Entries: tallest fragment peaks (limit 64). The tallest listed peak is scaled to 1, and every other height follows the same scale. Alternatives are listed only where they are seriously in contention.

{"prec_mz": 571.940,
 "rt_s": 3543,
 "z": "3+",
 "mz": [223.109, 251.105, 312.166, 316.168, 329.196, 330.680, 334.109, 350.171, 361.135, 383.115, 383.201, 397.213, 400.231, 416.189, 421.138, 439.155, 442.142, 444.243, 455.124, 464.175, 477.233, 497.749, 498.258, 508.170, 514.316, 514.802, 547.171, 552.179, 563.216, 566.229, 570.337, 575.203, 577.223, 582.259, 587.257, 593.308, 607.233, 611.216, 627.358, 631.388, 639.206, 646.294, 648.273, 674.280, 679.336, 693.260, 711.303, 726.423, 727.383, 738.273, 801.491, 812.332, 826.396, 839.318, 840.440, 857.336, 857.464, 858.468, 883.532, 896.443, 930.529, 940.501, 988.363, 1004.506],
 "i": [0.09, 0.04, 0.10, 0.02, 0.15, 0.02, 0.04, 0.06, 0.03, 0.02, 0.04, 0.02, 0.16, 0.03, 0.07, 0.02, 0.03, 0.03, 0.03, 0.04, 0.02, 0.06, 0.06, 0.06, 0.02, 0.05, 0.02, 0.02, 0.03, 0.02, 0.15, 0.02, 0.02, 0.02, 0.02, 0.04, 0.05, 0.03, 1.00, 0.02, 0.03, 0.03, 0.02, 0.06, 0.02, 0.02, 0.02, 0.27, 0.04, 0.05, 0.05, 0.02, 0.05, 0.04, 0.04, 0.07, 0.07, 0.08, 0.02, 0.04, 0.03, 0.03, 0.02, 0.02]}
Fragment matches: 329.196 y3 +PGR, 400.231 y4 +A, 570.337 y6 +GL, 627.358 y7 +G, 726.423 y8 +V, 857.464 y9 +M, 1004.506 y10 +M(+15.99), 251.105 b2 +SY, 350.171 b3 +V, 857.336 b8, 988.363 b9 +M, 312.166 y3-NH3, 383.201 y4-NH3, 840.440 y9-NH3, 940.501 y10-CH4SO, 839.318 b8-H2O, 223.109 a2, 334.109 GEM(+15.99) internal, 361.135 SSGE internal, 421.138 SGEM(+15.99) internal
Proposed peptide: SYVSSGEM(+15.99)MVGGLAPGR, high
Modified residues: oxidation on M8 | Intensity explained: 63% | Source protein: Glial fibrillary acidic protein (GFAP, P14136) | Location: 13-29 | Stretches of unproven order: S1-Y2, S4-E7, G12-L13, P15-R17

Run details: The sample under study is from Homo sapiens. Sample conditions: material: cerebral cortex; clinical group: Alzheimer disease; extract: sarkosyl-insoluble fraction. Proteolysis: trypsin. Measurements were performed with timsTOF Pro as the instrument.